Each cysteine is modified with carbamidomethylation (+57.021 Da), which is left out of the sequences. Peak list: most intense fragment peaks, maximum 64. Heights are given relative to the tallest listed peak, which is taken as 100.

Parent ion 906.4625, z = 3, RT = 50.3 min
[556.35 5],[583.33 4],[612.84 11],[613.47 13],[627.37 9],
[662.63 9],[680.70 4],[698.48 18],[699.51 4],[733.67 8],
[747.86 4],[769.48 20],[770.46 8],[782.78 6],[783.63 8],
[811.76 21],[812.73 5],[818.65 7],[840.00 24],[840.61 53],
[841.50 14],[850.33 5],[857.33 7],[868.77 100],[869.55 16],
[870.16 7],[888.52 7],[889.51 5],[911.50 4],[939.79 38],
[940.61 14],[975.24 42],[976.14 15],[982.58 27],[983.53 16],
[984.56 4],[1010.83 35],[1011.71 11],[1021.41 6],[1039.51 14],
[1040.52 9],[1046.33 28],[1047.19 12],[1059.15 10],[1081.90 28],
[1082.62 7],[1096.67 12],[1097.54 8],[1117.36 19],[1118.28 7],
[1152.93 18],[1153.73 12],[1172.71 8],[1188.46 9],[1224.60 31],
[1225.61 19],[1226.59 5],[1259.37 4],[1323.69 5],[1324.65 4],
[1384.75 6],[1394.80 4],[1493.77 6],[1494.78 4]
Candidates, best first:
1. AEAAAAAAAAAAAGGGVAAVPTWTGGVDVHR (prob. 0.99)
Chemical formula: C117H185N37O38; Monoisotopic mass: 2716.3681 Da; Precursor error: -0.9 ppm; Protein match: Misato Segment II tubulin-like domain-containing protein (CHLRE_01g043700v5, A0A2K3E7N0); Residues: 82-112; Species: Chlamydomonas reinhardtii; Neutral mass: 2716.366 Da
Ion assignments: b7 556.35; y11++ 612.84; b8 627.37; b18++ or y12++ 662.63; y14++ 733.67; b10 769.48; b10 isotope 770.46; y16++ 811.76; y17++ or y29+++ 840.00; y18++ 868.77; b12 911.50; y20++ or b23++ 939.79; y21++ 975.24; b13 982.58; b13 isotope 983.53; y22++ 1010.83; b14 1039.51; b14 isotope 1040.52; y23++ 1046.33; y24++ 1081.90; b15 or b27++ 1096.67; y25++ 1117.36; y26++ 1152.93; y27++ 1188.46; y11 1224.60; y11 isotope 1225.61; y29++ 1259.37; b20 1493.77; b20 isotope 1494.78

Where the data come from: Species sampled: Chlamydomonas reinhardtii. Sample details: run type: fraction series; material: whole cells; fraction: 50. enzyme=trypsin. Note that fragmentation was by CID. Fragment masses are of low resolution, good to about 0.5 m/z.